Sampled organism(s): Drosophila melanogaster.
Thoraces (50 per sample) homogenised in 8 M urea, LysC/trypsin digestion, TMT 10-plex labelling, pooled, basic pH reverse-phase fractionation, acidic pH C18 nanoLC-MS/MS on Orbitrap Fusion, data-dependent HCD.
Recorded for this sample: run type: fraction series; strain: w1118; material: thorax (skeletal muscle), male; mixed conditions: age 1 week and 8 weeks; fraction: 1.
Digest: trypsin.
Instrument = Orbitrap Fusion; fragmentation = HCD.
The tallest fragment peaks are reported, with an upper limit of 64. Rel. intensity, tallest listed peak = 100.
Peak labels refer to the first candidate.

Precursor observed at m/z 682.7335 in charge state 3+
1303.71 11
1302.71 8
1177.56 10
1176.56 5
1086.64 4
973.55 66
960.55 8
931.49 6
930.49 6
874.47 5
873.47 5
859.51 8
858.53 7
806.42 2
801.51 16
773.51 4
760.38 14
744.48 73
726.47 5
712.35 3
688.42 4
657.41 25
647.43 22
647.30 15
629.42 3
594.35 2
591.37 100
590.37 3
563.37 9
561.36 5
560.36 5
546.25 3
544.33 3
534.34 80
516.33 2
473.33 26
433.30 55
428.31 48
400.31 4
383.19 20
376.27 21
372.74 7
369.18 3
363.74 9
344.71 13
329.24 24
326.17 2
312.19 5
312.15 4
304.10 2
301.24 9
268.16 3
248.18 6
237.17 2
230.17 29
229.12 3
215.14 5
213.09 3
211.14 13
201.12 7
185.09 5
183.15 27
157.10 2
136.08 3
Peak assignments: 136.08 = imm Y | 183.15 = internal-PL-CO | 185.09 = internal-DP-CO | 201.12 = internal-DI-CO | 211.14 = internal-PL | 213.09 = internal-DP | 215.14 = internal-IT | 229.12 = internal-DI | 230.17 = intact tag | 268.16 = internal-PLG | 301.24 = a1+ | 312.19 = internal-PLT | 326.17 = internal-DPL | 329.24 = b1+ | 363.74 = y5-H2O++ | 372.74 = y5++ | 376.27 = y1+ | 383.19 = internal-PLGD | 400.31 = a2+ | 428.31 = b2+ | 433.30 = y2+ | 516.33 = y3-H2O+ | 534.34 = y3+ | 563.37 = a3+ | 591.37 = b3+ | 629.42 = y4-H2O+ | 647.43 = y4+ | 688.42 = b4+ | 726.47 = y5-H2O+ | 744.48 = y5+ | 773.51 = a5+ | 801.51 = b5+ | 858.53 = b6+ | 859.51 = y6+ | 960.55 = y7+ | 973.55 = b7+ | 1086.64 = b8+ | 1302.71 = b10+ | 1303.71 = b10+ M+1
Candidate peptides:
#1 (+229.16)-VVYPLGDITDPLTGK(+229.16), 99%
Molecular formula: C89[13C]8H158N18[15N]2O27
Theoretical neutral mass: 2045.1814 Da
Share of listed intensity explained: 81%
Bonds covered: 14 of 14
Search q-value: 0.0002
Protein match: GEO07594p1 (mRpS17, Q9W199)
Location: 79-93
Protein's organism: Drosophila melanogaster
Residues the ladder does not order: none
Another precursor seems to contribute: (+229.16)-GMNDLLGMDLVPSPK(+229.16) (3+), giving 473.33 = y2+ | 560.36 = y3+ | 647.30 = b4+ | 657.41 = y4+ | 760.38 = b5+ | 873.47 = b6+ | 930.49 = b7+ | 1176.56 = b9+